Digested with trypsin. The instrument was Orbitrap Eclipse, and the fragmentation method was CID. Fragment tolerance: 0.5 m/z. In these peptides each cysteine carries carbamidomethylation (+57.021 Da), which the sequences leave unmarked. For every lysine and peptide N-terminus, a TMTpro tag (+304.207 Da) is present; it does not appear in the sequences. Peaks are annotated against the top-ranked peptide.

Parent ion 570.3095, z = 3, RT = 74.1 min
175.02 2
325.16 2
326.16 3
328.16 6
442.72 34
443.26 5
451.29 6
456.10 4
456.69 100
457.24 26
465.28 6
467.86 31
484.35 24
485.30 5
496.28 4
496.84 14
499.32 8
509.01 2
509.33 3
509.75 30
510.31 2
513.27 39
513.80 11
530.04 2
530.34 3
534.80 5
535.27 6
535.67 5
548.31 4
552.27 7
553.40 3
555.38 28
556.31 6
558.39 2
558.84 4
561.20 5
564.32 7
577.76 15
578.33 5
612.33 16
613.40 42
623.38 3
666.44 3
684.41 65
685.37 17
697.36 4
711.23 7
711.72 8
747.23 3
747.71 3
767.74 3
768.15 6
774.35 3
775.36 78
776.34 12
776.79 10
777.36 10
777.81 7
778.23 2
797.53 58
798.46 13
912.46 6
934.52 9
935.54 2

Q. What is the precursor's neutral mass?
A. The expression (m/z − 1.00728) × 3 evaluates to 1707.907 Da.

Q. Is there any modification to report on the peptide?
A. No modifications to list.

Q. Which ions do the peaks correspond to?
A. {"y4": 484.35, "y5 +A": 555.38, "y6 +E": 684.41, "y7 +L": 797.53, "y8 +H": 934.52, "y8^2": 467.86, "b1 +C": 465.28, "b2 +F": 612.33, "b3 +Y": 775.36, "b4 +H": 912.46, "b4^2": 456.69, "b5^2 +L": 513.27, "b6^2 +E": 577.76, "b7^2 +A": 613.40, "y6-18": 666.44, "y4 13C": 485.30, "y5 13C": 556.31, "y6 13C": 685.37, "b3 13C": 776.34, "y7 13C": 798.46, "y8 13C": 935.54}

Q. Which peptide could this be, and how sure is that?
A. CFYHLEAPVLR, 99%

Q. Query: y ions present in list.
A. y4, y5, y6, y7 and y8.

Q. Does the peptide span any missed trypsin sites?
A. Missed cleavages: none.

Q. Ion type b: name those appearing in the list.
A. b1, b2, b3, b4, b5, b6 and b7.

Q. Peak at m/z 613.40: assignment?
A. It is b7^2 at m/z 613.40: the first 7 residues (CFYHLEA), charge 2+.